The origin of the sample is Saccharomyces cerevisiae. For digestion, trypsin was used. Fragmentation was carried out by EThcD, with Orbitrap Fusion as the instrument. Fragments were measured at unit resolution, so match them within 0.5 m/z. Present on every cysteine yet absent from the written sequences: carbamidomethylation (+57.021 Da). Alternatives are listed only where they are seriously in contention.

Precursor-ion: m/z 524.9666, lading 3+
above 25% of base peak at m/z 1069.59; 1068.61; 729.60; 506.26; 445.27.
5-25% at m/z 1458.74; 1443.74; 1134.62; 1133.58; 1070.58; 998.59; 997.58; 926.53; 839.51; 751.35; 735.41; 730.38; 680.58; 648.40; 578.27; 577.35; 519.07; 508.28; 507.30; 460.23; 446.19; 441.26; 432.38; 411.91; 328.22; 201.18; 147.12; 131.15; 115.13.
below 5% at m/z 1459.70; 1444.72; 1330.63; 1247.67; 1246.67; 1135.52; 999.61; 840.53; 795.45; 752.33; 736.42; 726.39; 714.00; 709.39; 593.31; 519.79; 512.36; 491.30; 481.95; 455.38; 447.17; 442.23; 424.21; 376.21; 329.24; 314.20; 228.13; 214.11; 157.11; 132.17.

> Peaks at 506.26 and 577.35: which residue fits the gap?
The residue mass of alanine (A) is 71.04, which matches the gap of 71.09.

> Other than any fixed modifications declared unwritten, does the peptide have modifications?
Modifications to report: none.

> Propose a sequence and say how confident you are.
VNPIATILSAAMMLK (confidence 0.99)

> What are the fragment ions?
y1: 147.12
y5: 593.31
y7: 751.35
z1: 131.15
z4: 506.26
z5: 577.35
z6: 648.40
z7: 735.41
z11: 1133.58
z12: 1246.67
z14++: 729.60
b2: 214.11
b4: 424.21
b8++: 411.91
c3: 328.22
c4: 441.26
c5: 512.36
c7: 726.39
c8: 839.51
c9: 926.53
c10: 997.58
c11: 1068.61
c13: 1330.63
c14: 1443.74

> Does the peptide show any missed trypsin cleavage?
Zero.

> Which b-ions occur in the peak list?
b2, b4 and b8.